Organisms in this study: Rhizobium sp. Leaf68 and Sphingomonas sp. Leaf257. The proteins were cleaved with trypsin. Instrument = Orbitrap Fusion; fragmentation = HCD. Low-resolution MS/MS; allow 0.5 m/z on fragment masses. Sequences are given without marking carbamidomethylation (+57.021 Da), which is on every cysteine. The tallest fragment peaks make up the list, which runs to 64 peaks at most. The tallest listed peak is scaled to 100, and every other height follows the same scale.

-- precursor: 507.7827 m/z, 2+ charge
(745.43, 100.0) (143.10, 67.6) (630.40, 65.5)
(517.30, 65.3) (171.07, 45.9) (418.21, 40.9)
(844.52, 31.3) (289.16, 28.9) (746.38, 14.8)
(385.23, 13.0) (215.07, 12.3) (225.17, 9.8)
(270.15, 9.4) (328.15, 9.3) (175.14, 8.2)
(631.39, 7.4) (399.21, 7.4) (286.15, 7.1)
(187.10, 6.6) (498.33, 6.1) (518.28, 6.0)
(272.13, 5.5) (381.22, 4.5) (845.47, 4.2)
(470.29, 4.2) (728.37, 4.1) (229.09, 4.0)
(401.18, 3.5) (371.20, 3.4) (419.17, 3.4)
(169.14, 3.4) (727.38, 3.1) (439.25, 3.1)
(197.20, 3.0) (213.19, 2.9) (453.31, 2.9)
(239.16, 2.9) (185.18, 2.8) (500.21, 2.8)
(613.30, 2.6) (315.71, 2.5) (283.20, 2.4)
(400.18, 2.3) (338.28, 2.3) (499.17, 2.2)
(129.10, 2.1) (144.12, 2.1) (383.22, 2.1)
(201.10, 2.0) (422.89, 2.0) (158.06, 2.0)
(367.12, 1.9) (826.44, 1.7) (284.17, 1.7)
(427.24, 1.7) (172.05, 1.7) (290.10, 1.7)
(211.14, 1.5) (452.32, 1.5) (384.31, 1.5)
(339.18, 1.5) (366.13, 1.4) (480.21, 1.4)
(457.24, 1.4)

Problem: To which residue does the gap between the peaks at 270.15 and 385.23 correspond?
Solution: The step is 115.08; aspartate (D) has residue mass 115.03 and matches it.

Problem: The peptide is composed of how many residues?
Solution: A total of 9 residues.

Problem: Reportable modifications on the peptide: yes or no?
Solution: None to report.

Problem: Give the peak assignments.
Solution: 175.14 [y1] | 289.16 [y2] | 418.21 [y3] | 517.30 [y4] | 630.40 [y5] | 315.71 [y5++] | 745.43 [y6] | 844.52 [y7] | 422.89 [y7++] | 171.07 [b2] | 270.15 [b3] | 385.23 [b4] | 498.33 [b5] | 158.06 [y1-NH3] | 272.13 [y2-NH3] | 401.18 [y3-NH3] | 500.21 [y4-NH3] | 613.30 [y5-NH3] | 727.38 [y6-H2O] | 728.37 [y6-NH3] | 826.44 [y7-H2O] | 143.10 [a2] | 419.17 [y3 isotope] | 499.17 [b5 isotope] | 518.28 [y4 isotope] | 631.39 [y5 isotope] | 746.38 [y6 isotope] | 845.47 [y7 isotope]

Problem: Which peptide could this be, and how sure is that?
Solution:
1) GLVDLVENR, 0.99

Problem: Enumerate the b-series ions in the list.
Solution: b2, b3, b4 and b5.

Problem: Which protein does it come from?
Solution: Elongation factor G (fusA, A0A147J999, Sphingomonas sanguinis), residues 174 to 182 (shared; other genes: 1).

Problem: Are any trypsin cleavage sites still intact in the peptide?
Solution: It has none.

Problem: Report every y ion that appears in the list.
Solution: y1, y2, y3, y4, y5, y6 and y7.